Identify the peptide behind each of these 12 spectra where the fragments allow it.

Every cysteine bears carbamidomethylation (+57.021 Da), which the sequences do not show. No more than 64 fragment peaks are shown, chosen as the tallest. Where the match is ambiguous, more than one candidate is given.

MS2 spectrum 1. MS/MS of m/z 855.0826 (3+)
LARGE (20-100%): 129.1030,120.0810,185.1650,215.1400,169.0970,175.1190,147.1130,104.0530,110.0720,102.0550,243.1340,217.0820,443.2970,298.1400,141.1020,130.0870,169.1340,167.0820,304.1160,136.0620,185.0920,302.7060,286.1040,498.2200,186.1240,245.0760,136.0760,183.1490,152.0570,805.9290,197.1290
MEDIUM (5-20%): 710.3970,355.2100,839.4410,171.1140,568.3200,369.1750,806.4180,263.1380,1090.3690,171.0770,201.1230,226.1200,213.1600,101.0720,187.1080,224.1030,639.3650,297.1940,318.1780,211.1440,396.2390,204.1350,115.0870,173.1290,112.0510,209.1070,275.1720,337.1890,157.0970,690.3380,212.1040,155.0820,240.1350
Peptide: TDSLPTPKDEPSLEEAQTT(ph)PAKK (35%); or TDSLPTPKDEPSLEEAQT(ph)TPAKK (15%); or TDSLPTPKDEPS(ph)LEEAQTTPAKK (5%)
The fragments leave the site open.
Peak annotations, assuming the first: {"y1+": 147.1130, "y4+": 443.2970, "b2+": 217.0820, "b3+": 304.1160, "y1-H2O+": 129.1030, "y1-NH3+": 130.0870, "b3-H2O+": 286.1040, "immonium Q": 101.0720, "immonium E": 102.0550}

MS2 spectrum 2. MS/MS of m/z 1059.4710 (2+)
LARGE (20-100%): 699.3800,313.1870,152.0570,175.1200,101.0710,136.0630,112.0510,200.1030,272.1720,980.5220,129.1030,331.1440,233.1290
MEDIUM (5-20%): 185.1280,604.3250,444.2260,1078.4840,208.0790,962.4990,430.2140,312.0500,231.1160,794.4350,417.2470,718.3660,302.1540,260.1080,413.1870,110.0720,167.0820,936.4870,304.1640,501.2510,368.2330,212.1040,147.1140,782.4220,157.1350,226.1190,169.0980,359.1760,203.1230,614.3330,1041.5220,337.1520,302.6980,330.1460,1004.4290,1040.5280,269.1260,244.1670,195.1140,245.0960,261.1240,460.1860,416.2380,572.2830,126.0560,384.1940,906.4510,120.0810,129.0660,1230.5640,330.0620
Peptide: IAQMVAAS(ph)STPTT(ph)PNALER (40%); or IAQMVAASST(ph)PTT(ph)PNALER (30%); or IAQMVAASS(ph)TPTT(ph)PNALER (20%)
The fragments leave the site open.
Peak annotations, assuming the first: {"y1+": 175.1200, "y2+": 304.1640, "y3+": 417.2470, "y6+": 699.3800, "y9+": 1078.4840, "b2+": 185.1280, "b3+": 313.1870, "b4+": 444.2260, "b6+": 614.3330, "y7-H3PO4+": 782.4220, "y9-H3PO4+": 980.5220, "a2+": 157.1350, "internal MVA": 302.1540, "internal AQM": 331.1440, "internal QMV": 359.1760, "internal AQMV": 430.2140, "immonium Q": 101.0710}

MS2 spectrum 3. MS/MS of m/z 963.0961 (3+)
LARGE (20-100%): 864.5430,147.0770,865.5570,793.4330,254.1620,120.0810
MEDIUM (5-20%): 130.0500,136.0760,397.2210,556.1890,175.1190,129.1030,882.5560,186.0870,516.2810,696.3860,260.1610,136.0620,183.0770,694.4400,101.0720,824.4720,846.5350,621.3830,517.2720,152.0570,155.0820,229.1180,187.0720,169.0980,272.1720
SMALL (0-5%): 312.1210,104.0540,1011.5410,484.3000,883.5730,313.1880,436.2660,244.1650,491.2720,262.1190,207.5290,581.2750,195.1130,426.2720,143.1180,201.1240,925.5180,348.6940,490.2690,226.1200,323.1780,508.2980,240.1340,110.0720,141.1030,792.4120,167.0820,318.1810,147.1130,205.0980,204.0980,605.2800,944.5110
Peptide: RPS(ph)IATTSSSQNLDNGS(ph)FAPPSSIHR (20%); or RPS(ph)IATTS(ph)SSQNLDNGSFAPPSSIHR (15%); or RPS(ph)IATTSS(ph)SQNLDNGSFAPPSSIHR (15%); or RPS(ph)IATTSSS(ph)QNLDNGSFAPPSSIHR (15%)
The fragments leave the site open.
Peak annotations, assuming the first: {"y1+": 175.1190, "y6+": 696.3860, "y6++": 348.6940, "y7+": 793.4330, "y7++": 397.2210, "y9+": 1011.5410, "b2+": 254.1620, "b5+": 605.2800, "b4-H3PO4+": 436.2660, "immonium Q": 101.0720, "immonium H": 110.0720, "immonium F": 120.0810}

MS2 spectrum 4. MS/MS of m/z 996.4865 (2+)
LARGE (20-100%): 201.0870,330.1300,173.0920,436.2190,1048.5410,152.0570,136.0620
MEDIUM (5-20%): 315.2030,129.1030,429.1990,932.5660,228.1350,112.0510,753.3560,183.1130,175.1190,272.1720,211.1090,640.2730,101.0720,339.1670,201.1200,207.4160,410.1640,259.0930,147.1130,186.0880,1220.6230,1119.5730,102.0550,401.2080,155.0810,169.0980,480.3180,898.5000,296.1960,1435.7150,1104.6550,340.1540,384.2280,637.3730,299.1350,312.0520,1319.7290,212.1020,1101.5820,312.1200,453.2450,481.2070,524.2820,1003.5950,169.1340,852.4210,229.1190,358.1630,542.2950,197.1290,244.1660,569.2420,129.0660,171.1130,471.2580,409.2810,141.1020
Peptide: AEEVQGSATAPVVLASS(ph)PAK (95%)
PTMs: phosphorylation on S17
Bond coverage: 13 of 19
Residues the ladder does not order: A1-E2, G6-A8, P11-V12, S16-S17, P18-A19
Peak annotations: {"y1+": 147.1130, "y3+": 315.2030, "y5+": 569.2420, "y6+": 640.2730, "y7+": 753.3560, "y8+": 852.4210, "y10+": 1048.5410, "y11+": 1119.5730, "y12+": 1220.6230, "y15+": 1435.7150, "b2+": 201.0870, "b3+": 330.1300, "b4+": 429.1990, "y1-H2O+": 129.1030, "y2-NH3+": 201.1200, "y4-H3PO4+": 384.2280, "y5-H3PO4+": 471.2580, "y6-H3PO4+": 542.2950, "y11-H2O+": 1101.5820, "b3-H2O+": 312.1200, "a2+": 173.0920, "internal AP-CO": 141.1020, "internal AP": 169.0980, "internal PV-CO": 169.1340, "internal QG": 186.0880, "internal PV": 197.1290, "internal EV-H2O": 211.1090, "internal VQ": 228.1350, "internal EV": 229.1190, "internal EE": 259.0930, "internal PVV": 296.1960, "internal EEV": 358.1630, "internal PVVL": 409.2810, "internal PVVLA": 480.3180, "immonium Q": 101.0720, "immonium E": 102.0550}

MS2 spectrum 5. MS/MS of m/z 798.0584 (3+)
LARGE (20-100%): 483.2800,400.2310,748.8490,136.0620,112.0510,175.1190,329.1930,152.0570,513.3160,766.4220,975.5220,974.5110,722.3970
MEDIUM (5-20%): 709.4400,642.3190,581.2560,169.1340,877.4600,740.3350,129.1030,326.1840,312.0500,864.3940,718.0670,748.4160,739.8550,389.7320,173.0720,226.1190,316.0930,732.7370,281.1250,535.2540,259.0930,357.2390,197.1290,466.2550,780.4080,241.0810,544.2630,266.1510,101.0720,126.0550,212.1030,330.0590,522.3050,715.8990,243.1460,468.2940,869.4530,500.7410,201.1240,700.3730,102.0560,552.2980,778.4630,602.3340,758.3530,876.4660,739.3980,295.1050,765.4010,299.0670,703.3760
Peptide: SRRT(ph)PPPQSLTVQPVTS(ph)PQR (50%); or S(ph)RRTPPPQSLTVQPVTS(ph)PQR (30%)
The fragments leave the site open.
Peak annotations, assuming the first: {"y1+": 175.1190, "y3+": 400.2310, "y7+": 864.3940, "b4+": 581.2560, "b8++": 500.7410, "y7-H3PO4+": 766.4220, "b4-H3PO4+": 483.2800, "b9-H2O++": 535.2540, "b11-H3PO4++": 602.3340, "b11-H2O++": 642.3190, "b13-H3PO4++": 715.8990, "precursor-H3PO4+++": 765.4010, "immonium Q": 101.0720}

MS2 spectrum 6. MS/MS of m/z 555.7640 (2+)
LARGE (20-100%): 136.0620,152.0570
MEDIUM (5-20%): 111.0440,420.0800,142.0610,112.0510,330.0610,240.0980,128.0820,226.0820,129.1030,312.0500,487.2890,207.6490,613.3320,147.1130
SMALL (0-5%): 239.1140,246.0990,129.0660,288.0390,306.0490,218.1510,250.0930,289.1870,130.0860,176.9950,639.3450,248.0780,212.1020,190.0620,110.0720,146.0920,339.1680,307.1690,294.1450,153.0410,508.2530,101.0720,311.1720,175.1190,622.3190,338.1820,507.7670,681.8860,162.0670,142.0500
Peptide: QQVTS(ph)PTAAK (60%); or QQVT(ph)SPTAAK (30%)
The fragments leave the site open.
Peak annotations, assuming the first: {"y1+": 147.1130, "y2+": 218.1510, "y3+": 289.1870, "y5+": 487.2890, "y1-H2O+": 129.1030, "y1-NH3+": 130.0860, "b2-H2O+": 239.1140, "b2-NH3+": 240.0980, "b3-H2O+": 338.1820, "b3-NH3+": 339.1680, "a1+": 101.0720}

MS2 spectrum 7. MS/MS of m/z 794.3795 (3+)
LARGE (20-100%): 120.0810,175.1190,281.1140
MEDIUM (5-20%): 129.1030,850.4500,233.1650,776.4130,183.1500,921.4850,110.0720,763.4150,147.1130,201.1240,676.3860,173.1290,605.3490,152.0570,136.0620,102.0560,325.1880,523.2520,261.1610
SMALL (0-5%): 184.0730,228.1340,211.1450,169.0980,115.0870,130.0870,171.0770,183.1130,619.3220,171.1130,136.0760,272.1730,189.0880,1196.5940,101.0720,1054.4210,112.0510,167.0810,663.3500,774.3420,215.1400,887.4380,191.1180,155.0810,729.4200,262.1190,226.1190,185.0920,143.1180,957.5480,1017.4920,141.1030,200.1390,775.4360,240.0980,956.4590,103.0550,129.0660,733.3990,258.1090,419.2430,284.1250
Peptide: IFGGS(ph)TDNLSISSTASSASVMIR (50%); or IFGGST(ph)DNLSISSTASSASVMIR (30%); or IFGGSTDNLS(ph)ISSTASSASVMIR (10%)
The fragments leave the site open.
Peak annotations, assuming the first: {"y1+": 175.1190, "y3+": 419.2430, "y5+": 605.3490, "y6+": 676.3860, "y7+": 763.4150, "y8+": 850.4500, "y9+": 921.4850, "y12+": 1196.5940, "b2+": 261.1610, "b8-H3PO4+": 774.3420, "b9-H3PO4+": 887.4380, "b10-H2O+": 1054.4210, "a2+": 233.1650, "internal ST-H2O": 171.0770, "internal LS-CO": 173.1290, "internal LS-H2O": 183.1130, "internal ST": 189.0880, "internal NL-CO": 200.1390, "internal LS": 201.1240, "internal NL": 228.1340, "internal FGG": 262.1190, "immonium F": 120.0810}

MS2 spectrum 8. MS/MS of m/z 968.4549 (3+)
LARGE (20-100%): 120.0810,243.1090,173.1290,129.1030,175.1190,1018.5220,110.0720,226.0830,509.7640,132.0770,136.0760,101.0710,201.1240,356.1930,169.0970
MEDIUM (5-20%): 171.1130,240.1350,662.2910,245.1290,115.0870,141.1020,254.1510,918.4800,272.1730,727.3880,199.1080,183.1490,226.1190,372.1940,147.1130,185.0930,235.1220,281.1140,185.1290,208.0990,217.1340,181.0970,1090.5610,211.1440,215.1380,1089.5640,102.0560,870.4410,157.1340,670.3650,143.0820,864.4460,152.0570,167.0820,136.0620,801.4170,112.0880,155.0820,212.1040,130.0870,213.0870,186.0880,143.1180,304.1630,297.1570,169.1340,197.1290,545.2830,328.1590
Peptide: NQIPTDGHATPTGS(ph)PFIAPGHGHGTVTR (45%); or NQIPTDGHAT(ph)PTGSPFIAPGHGHGTVTR (30%); or NQIPTDGHATPT(ph)GSPFIAPGHGHGTVTR (10%); or NQIPT(ph)DGHATPTGSPFIAPGHGHGTVTR (5%)
The fragments leave the site open.
Peak annotations, assuming the first: {"y1+": 175.1190, "y6+": 670.3650, "y7+": 727.3880, "y8+": 864.4460, "y10+": 1018.5220, "y10++": 509.7640, "y11+": 1089.5640, "y11++": 545.2830, "b2+": 243.1090, "b3+": 356.1930, "b2-NH3+": 226.0830, "internal APG": 226.1190, "immonium Q": 101.0710, "immonium H": 110.0720, "immonium R-NH3": 112.0880, "immonium F": 120.0810, "y11+ iso1": 1090.5610}

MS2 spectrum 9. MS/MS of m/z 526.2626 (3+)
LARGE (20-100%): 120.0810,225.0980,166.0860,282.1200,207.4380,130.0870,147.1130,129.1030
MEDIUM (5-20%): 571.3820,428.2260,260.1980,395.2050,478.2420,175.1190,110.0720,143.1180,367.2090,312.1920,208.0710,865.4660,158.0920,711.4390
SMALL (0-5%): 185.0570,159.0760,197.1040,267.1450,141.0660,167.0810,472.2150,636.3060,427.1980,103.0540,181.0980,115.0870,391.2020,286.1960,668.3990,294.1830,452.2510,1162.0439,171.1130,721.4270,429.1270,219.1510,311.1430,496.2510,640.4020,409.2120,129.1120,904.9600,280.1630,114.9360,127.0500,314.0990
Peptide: SHGITTGNAS(ph)PTLIK (98%)
PTMs: phosphorylation on S10
Bond coverage: 7 of 14
Residues the ladder does not order: S1-H2, T6-S10, P11-L13
Peak annotations: {"y1+": 147.1130, "y2+": 260.1980, "y5+": 571.3820, "y5++": 286.1960, "b2+": 225.0980, "b3+": 282.1200, "b4+": 395.2050, "b5+": 496.2510, "y1-H2O+": 129.1030, "y1-NH3+": 130.0870, "y6-H3PO4+": 640.4020, "y7-H3PO4+": 711.4390, "b5-H2O+": 478.2420, "b7-H2O+": 636.3060, "a2+": 197.1040, "a4+": 367.2090, "internal PTL-H2O": 294.1830, "internal PTL": 312.1920, "immonium H": 110.0720}

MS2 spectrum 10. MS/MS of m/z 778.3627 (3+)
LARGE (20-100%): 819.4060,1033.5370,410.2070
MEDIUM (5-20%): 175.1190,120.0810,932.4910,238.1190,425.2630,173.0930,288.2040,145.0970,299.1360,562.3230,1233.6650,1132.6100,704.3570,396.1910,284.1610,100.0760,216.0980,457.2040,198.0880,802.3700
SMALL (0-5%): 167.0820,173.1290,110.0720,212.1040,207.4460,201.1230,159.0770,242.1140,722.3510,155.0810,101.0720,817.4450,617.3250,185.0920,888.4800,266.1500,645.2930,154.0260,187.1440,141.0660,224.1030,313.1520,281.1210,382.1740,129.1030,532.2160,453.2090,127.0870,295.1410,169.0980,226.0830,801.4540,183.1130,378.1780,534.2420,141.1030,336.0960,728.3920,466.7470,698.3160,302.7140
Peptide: ATT(ph)GTGTGSASQTVTIPCHHIR (55%); or AT(ph)TGTGTGSASQTVTIPCHHIR (10%); or ATTGT(ph)GTGSASQTVTIPCHHIR (10%); or ATTGTGT(ph)GSASQTVTIPCHHIR (5%)
The fragments leave the site open.
Peak annotations, assuming the first: {"y1+": 175.1190, "y2+": 288.2040, "y3+": 425.2630, "y4+": 562.3230, "y5+": 722.3510, "y6+": 819.4060, "y6++": 410.2070, "y7+": 932.4910, "y7++": 466.7470, "y8+": 1033.5370, "y9+": 1132.6100, "y10+": 1233.6650, "y10++": 617.3250, "b2+": 173.0930, "y6-NH3+": 802.3700, "b2-H2O+": 155.0810, "b3-H2O+": 336.0960, "b4-H3PO4+": 313.1520, "a2+": 145.0970, "internal GT-H2O": 141.0660, "internal GT": 159.0770, "internal TV-CO": 173.1290, "internal TV-H2O": 183.1130, "internal SQ-H2O": 198.0880, "internal TV": 201.1230, "internal SQ": 216.0980, "internal PCHHI": 645.2930, "immonium Q": 101.0720, "immonium H": 110.0720}

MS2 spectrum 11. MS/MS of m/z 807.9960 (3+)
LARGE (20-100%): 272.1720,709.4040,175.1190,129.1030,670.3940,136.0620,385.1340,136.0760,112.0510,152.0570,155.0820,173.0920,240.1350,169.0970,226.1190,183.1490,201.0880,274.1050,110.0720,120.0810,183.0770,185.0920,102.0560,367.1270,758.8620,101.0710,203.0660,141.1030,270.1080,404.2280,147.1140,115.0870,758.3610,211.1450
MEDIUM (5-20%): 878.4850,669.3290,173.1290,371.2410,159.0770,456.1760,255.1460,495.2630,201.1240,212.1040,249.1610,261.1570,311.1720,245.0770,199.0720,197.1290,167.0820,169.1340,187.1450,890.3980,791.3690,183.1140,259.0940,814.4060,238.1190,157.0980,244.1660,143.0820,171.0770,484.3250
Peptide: EASDAAT(ph)DDETDDQAHGELVPR (90%)
PTMs: phosphorylation on T7
Bond coverage: 10 of 21
Residues the ladder does not order: E1-A2, S3-D8, D9-E10, T11-Q14, G17-E18
Peak annotations: {"y1+": 175.1190, "y2+": 272.1720, "y3+": 371.2410, "y4+": 484.3250, "y6+": 670.3940, "y7++": 404.2280, "y8+": 878.4850, "y12++": 669.3290, "y14++": 791.3690, "b2+": 201.0880, "y2-NH3+": 255.1460, "y9-NH3++": 495.2630, "y16-H3PO4++": 890.3980, "b2-H2O+": 183.0770, "b3-H2O+": 270.1080, "b4-H2O+": 385.1340, "b5-H2O+": 456.1760, "a1+": 102.0560, "a2+": 173.0920, "internal ASD": 274.1050, "immonium Q": 101.0710, "immonium H": 110.0720}

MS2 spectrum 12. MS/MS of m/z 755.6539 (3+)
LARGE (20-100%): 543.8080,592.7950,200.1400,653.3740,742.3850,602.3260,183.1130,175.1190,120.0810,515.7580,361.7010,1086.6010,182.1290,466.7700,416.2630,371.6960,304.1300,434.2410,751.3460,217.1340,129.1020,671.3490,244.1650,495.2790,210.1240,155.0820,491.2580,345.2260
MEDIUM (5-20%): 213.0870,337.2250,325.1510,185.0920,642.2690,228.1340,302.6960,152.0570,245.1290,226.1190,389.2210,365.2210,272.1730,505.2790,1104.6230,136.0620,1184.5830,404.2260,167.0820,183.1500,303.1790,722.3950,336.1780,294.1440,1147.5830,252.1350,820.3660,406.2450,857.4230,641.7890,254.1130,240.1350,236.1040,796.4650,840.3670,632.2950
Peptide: ETVDTNPFPSS(ph)AVAS(ph)PTTAGR (45%); or ETVDTNPFPS(ph)SAVAS(ph)PTTAGR (35%); or ET(ph)VDTNPFPSSAVAS(ph)PTTAGR (5%); or ETVDT(ph)NPFPSSAVAS(ph)PTTAGR (5%)
The fragments leave the site open.
Peak annotations, assuming the first: {"y1+": 175.1190, "y3+": 303.1790, "y4+": 404.2260, "y5+": 505.2790, "y6+": 602.3260, "y8+": 840.3670, "y7-H3PO4+": 671.3490, "y7-H3PO4++": 336.1780, "y8-H3PO4+": 742.3850, "y8-H3PO4++": 371.6960, "y13-H3PO4++": 632.2950, "b2-H2O+": 213.0870, "b6-H2O+": 642.2690, "immonium F": 120.0810}

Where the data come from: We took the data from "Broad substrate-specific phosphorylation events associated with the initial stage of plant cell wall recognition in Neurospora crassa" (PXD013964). Sample species: Neurospora crassa. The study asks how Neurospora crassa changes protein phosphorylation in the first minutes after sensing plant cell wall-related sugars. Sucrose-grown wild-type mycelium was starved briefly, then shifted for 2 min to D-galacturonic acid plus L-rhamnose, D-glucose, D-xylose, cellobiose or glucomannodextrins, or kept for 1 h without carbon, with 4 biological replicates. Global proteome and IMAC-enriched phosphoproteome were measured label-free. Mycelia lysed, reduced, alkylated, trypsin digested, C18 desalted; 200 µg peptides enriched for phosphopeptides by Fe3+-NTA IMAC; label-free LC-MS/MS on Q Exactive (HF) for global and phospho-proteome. The proteins had been digested by trypsin.